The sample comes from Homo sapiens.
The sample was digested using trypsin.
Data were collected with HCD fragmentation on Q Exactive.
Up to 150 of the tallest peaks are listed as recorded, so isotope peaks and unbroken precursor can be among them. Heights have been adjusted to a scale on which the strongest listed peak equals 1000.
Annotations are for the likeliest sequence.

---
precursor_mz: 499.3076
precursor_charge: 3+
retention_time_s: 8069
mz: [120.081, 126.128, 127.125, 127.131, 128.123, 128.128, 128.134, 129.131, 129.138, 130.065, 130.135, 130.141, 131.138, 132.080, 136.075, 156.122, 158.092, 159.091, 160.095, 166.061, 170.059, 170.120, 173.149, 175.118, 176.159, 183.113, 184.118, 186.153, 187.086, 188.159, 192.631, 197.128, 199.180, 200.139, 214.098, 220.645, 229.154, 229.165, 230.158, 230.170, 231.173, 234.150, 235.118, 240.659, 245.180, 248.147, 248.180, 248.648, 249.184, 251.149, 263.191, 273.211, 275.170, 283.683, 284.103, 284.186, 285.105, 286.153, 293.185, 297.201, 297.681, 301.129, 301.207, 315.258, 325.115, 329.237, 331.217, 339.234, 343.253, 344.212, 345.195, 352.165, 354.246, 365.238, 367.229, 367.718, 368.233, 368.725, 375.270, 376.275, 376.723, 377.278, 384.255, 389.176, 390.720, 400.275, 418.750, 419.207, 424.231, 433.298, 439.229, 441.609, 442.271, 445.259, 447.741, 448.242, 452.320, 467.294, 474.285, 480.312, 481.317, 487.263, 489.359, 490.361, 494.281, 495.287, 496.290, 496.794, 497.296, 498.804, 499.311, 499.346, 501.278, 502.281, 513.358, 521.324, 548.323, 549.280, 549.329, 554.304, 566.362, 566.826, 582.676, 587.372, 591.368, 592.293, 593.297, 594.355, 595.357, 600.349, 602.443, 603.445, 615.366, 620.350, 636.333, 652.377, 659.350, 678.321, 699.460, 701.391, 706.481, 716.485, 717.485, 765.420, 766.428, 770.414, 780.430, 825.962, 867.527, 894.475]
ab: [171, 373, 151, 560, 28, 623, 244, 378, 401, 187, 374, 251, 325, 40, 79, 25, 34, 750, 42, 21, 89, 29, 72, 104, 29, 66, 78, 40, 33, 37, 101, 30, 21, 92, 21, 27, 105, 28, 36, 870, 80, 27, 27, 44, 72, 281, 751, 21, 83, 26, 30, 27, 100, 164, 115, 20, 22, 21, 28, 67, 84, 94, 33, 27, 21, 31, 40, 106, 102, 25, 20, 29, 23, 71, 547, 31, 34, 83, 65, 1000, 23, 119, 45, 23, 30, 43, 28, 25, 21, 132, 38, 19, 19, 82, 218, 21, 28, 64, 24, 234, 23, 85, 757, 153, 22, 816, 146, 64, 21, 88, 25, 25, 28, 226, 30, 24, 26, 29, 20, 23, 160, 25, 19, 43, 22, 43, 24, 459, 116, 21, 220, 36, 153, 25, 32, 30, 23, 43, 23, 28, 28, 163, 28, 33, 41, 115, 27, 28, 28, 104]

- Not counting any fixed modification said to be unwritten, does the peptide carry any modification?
  Yes, namely a TMT 6/10/11-plex tag on the N-terminus and a TMT 6/10/11-plex tag on K8.

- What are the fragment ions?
  126.128 is reporter; 127.125 is reporter; 127.131 is reporter; 128.123 is reporter; 128.128 is reporter; 128.134 is reporter; 129.131 is reporter; 129.138 is reporter; 130.135 is reporter; 130.141 is reporter; 131.138 is reporter; 159.091 is imm. W; 160.095 is imm. W 13C; 184.118 is b1++; 230.170 is intact tag; 231.173 is intact tag 13C; 245.180 is y2++; 248.147 is b2++; 248.648 is b2++ 13C; 286.153 is int(VW); 297.681 is b3++; 301.129 is int(WN); 339.234 is a1; 367.229 is b1; 368.233 is b1 13C; 376.275 is y1; 377.278 is y1 13C; 390.720 is b4++; 439.229 is b5-NH3++; 447.741 is b5++; 448.242 is b5++ 13C; 467.294 is a2; 489.359 is y2; 490.361 is y2 13C; 495.287 is b2; 496.290 is b2 13C; 497.296 is b2 13C2; 499.311 is prec+++; 566.362 is a3; 594.355 is b3; 595.357 is b3 13C; 602.443 is y3; 603.445 is y3 13C; 699.460 is y4-NH3; 716.485 is y4; 717.485 is y4 13C; 780.430 is b4; 894.475 is b5

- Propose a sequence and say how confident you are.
  1. (tmt)-HQVWNLLK(tmt), 99%

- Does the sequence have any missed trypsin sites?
  No.

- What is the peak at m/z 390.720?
  mz=390.720; ion=b4++; description=the first 4 residues (HQVW), charge 2+

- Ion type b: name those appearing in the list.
  b1, b2, b3, b4 and b5.